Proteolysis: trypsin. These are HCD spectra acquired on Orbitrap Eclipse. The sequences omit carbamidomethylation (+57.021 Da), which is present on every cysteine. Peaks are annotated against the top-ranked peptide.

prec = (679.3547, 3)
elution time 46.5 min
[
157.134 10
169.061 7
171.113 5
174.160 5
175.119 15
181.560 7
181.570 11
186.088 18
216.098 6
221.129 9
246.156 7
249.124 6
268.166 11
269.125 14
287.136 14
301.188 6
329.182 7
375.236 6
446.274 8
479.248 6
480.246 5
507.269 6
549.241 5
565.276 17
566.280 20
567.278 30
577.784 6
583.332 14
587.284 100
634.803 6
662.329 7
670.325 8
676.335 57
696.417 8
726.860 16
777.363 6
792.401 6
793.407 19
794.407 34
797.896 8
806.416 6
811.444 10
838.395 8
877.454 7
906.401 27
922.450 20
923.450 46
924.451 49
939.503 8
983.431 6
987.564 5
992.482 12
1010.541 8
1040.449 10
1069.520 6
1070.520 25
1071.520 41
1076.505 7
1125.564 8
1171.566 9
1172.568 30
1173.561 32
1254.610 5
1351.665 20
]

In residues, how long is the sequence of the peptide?
It contains 20 residues.

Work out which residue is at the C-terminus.
Residue: arginine (R).

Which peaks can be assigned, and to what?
{"175.119": "y1", "375.236": "y3", "446.274": "y4", "583.332": "y5", "696.417": "y6", "811.444": "y7", "939.503": "y8", "1010.541": "y9", "1125.564": "y10", "1254.610": "y11", "1351.665": "y12", "676.335": "y12++", "726.860": "y13++", "797.896": "y15++", "171.113": "b2", "329.182": "b4", "301.188": "a4", "216.098": "int GTG"}

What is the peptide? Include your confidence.
IGTGLAATPEDAQDIHASIR
Confidence: high, 99%
Close rivals: none

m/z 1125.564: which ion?
Peak m/z 1125.564 -> y10: the last 10 residues (DAQDIHASIR), charge 1+.